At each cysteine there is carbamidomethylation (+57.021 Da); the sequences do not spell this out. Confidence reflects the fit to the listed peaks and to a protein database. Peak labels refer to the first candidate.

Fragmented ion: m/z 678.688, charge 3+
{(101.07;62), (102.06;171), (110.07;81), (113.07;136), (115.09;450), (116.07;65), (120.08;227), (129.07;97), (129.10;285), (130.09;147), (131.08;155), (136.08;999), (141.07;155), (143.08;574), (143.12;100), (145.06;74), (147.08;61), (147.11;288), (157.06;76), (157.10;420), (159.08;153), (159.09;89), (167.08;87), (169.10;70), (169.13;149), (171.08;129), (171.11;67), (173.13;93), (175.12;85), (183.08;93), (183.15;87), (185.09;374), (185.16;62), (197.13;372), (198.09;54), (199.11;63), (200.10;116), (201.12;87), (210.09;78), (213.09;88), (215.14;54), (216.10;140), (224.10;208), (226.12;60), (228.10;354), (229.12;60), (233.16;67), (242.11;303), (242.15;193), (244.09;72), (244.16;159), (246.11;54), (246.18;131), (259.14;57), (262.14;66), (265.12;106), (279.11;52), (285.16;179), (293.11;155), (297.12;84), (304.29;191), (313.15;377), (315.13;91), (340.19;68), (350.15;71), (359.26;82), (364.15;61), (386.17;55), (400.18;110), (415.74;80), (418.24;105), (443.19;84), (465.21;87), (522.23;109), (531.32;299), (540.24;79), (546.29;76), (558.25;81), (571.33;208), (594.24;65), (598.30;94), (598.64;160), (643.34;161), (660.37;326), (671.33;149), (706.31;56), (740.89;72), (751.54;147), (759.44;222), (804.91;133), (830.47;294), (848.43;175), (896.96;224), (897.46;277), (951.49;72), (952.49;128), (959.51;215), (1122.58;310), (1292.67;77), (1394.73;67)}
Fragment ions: {"y1": 147.11, "y2": 262.14, "y3": 418.24, "y4": 531.32, "y5": 660.37, "y6": 759.44, "y7": 830.47, "y7(2+)": 415.74, "y8": 959.51, "y9": 1122.58, "y11": 1292.67, "y13(2+)": 740.89, "y15(2+)": 804.91, "y16(2+)": 848.43, "y17(2+)": 896.96, "y17(3+)": 598.30, "b2": 143.08, "b3": 242.15, "y1-18": 129.10, "y1-17": 130.09, "y5-17": 643.34, "a2": 115.09, "int SGA-18": 198.09, "int SGA": 216.10, "int PSG-18": 224.10, "int STG-18": 228.10, "int PSG": 242.11, "int STG": 246.11, "int PSGA": 313.15, "int YEA": 364.15, "int PSGAS": 400.18, "imm. E": 102.06, "imm. Y": 136.08, "y17(3+)+i": 598.64, "y17(2+)+i": 897.46}
Sequences that fit:
#1 AAVPSGASTGIYEAVELRDK (near certain, 99%)
Formula: C88H144N24O31 | Theoretical neutral mass: 2033.0429 Da | Share of listed intensity explained: 53% | Backbone bonds with an ion: 15 of 19 | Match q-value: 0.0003 | Measured neutral mass: 2033.042 Da | Order taken from the database: G6-A7, S8-T9, G10-I11

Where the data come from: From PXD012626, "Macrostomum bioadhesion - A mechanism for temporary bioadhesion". Source organism: Macrostomum lignano. The study identifies the proteins behind temporary adhesion in the flatworm Macrostomum lignano. Adhesive footprints from intact and tail-amputated worms, deglycosylated tail tissue, and lectin PNA pull-downs with blocked-lectin controls were analysed by LC-MS/MS after digestion with different proteases. The sample: strain: DV1. Proteins were subjected to digestion with trypsin. These are HCD spectra acquired on Q Exactive.